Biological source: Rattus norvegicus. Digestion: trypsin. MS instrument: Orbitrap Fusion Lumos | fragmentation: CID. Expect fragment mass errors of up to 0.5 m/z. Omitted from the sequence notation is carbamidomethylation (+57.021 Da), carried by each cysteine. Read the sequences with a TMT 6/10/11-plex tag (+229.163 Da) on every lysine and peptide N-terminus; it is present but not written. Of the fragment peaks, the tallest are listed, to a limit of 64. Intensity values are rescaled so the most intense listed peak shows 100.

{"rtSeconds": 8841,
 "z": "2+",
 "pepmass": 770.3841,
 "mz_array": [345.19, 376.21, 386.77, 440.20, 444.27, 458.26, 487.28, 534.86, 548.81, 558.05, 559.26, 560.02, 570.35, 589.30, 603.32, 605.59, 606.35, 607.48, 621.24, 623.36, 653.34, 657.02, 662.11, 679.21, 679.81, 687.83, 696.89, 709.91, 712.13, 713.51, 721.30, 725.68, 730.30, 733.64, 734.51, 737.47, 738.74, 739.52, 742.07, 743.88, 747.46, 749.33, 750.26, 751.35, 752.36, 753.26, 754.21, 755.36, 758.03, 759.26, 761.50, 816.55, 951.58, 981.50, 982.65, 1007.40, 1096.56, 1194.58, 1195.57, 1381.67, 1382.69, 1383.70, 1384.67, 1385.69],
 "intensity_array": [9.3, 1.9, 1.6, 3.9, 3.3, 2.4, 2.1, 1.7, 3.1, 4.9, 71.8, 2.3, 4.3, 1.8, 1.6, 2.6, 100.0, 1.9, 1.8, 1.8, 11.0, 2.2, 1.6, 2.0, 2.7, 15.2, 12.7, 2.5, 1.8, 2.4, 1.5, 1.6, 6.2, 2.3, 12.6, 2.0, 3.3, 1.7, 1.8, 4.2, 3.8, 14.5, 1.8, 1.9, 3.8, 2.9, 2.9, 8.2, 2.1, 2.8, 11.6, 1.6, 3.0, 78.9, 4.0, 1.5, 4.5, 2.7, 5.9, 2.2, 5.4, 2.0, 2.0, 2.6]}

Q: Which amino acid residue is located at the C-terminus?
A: F, phenylalanine.

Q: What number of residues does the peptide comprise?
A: 11 residues long.

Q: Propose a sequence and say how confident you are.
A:
  DVDGRPVQDYF (prob. 0.99)

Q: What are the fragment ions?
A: 345.19 = b1+; 559.26 = b3+; 606.35 = b9++; 653.34 = y5-H2O+; 687.83 = b10++; 755.36 = b5-NH3+; 761.50 = prec-H2O++; 951.58 = b7-NH3+; 981.50 = y8+; 982.65 = y8+ iso1; 1194.58 = b9-NH3+; 1195.57 = y10+

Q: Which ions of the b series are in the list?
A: b1, b3, b9 and b10.

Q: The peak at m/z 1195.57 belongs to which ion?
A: m/z 1195.57 corresponds to y10+, i.e. the last 10 residues (VDGRPVQDYF), charge 1+.

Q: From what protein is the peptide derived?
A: Dehydrogenase/reductase SDR family member 1 (Dhrs1, F7F1T8), residues 266 to 276.

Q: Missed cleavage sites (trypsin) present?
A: None present.